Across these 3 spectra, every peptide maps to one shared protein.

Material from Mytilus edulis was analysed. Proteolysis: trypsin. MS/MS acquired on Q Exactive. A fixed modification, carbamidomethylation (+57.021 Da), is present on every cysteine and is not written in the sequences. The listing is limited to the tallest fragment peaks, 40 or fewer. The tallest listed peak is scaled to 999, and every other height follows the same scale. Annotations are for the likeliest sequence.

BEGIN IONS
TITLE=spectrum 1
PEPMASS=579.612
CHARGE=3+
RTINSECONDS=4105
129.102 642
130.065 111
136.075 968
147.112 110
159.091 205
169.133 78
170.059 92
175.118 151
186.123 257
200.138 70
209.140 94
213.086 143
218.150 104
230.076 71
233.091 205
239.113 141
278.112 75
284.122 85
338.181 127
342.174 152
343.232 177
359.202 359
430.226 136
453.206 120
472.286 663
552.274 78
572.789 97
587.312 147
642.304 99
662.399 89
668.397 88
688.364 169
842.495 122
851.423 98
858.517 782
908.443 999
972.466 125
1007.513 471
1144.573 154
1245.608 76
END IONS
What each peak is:
y1: 175.118
y3: 359.202
y4: 472.286
y5: 587.312
y6: 688.364
y7: 851.423
y8: 908.443
y9: 1007.513
y10: 1144.573
y10(2+): 572.789
y11: 1245.608
b2: 278.112
y3-17: 342.174
int ND: 230.076
int TH: 239.113
int VTH: 338.181
int DVTH: 453.206
immonium Y: 136.075
Candidate: YNDVTHVGYTDLPSR (confidence 99%)

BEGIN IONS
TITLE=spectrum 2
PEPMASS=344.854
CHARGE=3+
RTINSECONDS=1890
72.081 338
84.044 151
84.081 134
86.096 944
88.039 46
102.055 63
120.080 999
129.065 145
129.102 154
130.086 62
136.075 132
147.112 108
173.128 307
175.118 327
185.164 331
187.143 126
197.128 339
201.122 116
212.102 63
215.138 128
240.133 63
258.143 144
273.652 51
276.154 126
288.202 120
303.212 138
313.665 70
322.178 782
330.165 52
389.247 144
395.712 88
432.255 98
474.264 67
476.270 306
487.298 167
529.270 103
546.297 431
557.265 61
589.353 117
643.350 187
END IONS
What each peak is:
y1: 175.118
y2: 303.212
y3: 432.255
y4: 546.297
y4(2+): 273.652
y5: 643.350
y5(2+): 322.178
y6(2+): 395.712
y4-17: 529.270
y5-17(2+): 313.665
a1: 102.055
a2: 215.138
int PN: 212.102
int EK-18: 240.133
int EK: 258.143
immonium E-18: 84.044
immonium K-17: 84.081
immonium L/I: 86.096
immonium F: 120.080
Candidate: EIFPNEKR (confidence 99%)

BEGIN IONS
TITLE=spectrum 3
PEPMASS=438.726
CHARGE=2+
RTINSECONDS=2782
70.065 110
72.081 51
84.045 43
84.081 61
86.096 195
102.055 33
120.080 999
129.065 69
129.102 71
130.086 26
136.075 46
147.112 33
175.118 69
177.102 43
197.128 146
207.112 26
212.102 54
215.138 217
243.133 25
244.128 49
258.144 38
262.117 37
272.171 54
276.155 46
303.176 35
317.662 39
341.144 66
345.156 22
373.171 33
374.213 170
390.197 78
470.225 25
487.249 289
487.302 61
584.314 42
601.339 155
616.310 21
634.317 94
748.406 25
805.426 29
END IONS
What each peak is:
y1: 147.112
y2: 276.155
y4(2+): 244.128
y5: 634.317
y5(2+): 317.662
b2: 243.133
b3: 390.197
b4: 487.249
y1-18: 129.102
y1-17: 130.086
y2-18: 258.144
y3-17: 373.171
y4-17: 470.225
y5-18: 616.310
a1: 102.055
a2: 215.138
int PN: 212.102
int PNE: 341.144
immonium P: 70.065
immonium E-18: 84.045
immonium K-17: 84.081
immonium L/I: 86.096
immonium F: 120.080
Candidate: EIFPNEK (confidence 99%)

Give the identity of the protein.
proton-translocating NAD(P)(+) transhydrogenase (MEDL_67660, A0A8S3VMN0).

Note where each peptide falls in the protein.
EIFPNEK (59-65), EIFPNEKR (59-66), YNDVTHVGYTDLPSR (357-371).

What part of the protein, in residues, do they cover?
Coverage by residue: 23 of 665 (3%).